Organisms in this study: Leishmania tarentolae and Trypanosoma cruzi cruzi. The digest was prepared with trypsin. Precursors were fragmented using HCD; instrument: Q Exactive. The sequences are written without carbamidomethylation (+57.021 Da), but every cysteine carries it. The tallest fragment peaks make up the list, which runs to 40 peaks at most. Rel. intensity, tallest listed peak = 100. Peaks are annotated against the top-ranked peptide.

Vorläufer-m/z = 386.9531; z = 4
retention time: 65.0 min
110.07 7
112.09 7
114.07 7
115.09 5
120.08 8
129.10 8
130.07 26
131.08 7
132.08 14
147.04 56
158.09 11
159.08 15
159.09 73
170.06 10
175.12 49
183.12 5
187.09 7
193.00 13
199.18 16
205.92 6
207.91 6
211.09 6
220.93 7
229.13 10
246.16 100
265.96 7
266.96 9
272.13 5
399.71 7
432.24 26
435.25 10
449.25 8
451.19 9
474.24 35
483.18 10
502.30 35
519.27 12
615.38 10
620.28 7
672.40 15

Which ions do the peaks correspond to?
175.12 [y1]; 246.16 [y2]; 432.24 [y3]; 519.27 [y4]; 399.71 [b7 2+]; 449.25 [b8 2+]; 158.09 [y1-NH3]; 229.13 [y2-NH3]; 272.13 [RD internal]; 112.09 [immonium R-NH3]; 159.09 [immonium W]

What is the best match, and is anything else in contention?
LRDAERGVESWAR
Conf.: firm, 99%

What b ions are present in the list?
b7 and b8.

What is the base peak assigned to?
The ion y2 gives the peak at m/z 246.16; it corresponds to the last 2 residues (AR), charge 1+.

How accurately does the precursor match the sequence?
The calculated m/z comes out at 386.9537, for an error of -1.4 ppm.